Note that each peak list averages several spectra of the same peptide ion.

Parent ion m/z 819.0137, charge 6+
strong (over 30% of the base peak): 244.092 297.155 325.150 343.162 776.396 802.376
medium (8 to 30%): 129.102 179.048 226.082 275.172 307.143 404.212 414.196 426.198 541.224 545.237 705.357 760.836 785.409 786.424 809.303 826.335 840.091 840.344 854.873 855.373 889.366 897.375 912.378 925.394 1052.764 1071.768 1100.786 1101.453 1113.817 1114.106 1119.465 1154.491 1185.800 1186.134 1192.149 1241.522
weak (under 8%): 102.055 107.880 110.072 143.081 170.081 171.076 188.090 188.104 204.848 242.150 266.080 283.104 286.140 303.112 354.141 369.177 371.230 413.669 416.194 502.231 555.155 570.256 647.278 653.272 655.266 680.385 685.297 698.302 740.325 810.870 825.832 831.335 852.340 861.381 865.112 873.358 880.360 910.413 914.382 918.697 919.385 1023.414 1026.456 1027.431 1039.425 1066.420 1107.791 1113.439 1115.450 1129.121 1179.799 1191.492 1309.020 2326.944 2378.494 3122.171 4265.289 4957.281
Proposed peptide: ENVAPNN[+0.9840]VDNNGVNTGSGGTMLHSDGSSMNNDGMTKDEEHKNTMC[+57.0215]K 0.30; else ENVAPN[+0.9840]NVDNNGVNTGSGGTMLHSDGSSMNNDGMTKDEEHKNTMC[+57.0215]K 0.25; else ENVAPNNVDNN[+0.9840]GVNTGSGGTMLHSDGSSMNNDGMTKDEEHKNTMC[+57.0215]K 0.15; else ENVAPNNVDNNGVNTGSGGTMLHSDGSSMNN[+0.9840]DGMTKDEEHKNTMC[+57.0215]K 0.05; else anything else 0.25
The site of the modification is ambiguous.
Peak labels (first sequence): 307.143 (y(2)), 653.272 (y(5)), 760.836 (y(12)(2+)), 854.873 (y(14)(2+)), 570.256 (y(14)(3+)), 912.378 (y(15)(2+)), 1026.456 (y(17)(2+)), 1119.465 (y(31)(3+)), 244.092 (b(2)), 343.162 (b(3)), 414.196 (b(4)), 740.325 (b(7)), 129.102 (y(1)-H2O), 226.082 (b(2)-H2O), 325.150 (b(3)-H2O), 102.055 (a(1)), 426.198 (internal PNN[+0.9840]V), 541.224 (internal PNN[+0.9840]VD), 655.266 (internal PNN[+0.9840]VDN), 110.072 (imm H), 855.373 (y(14)(2+) isotope)

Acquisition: Sample species: Escherichia coli. The fragmentation method was HCD.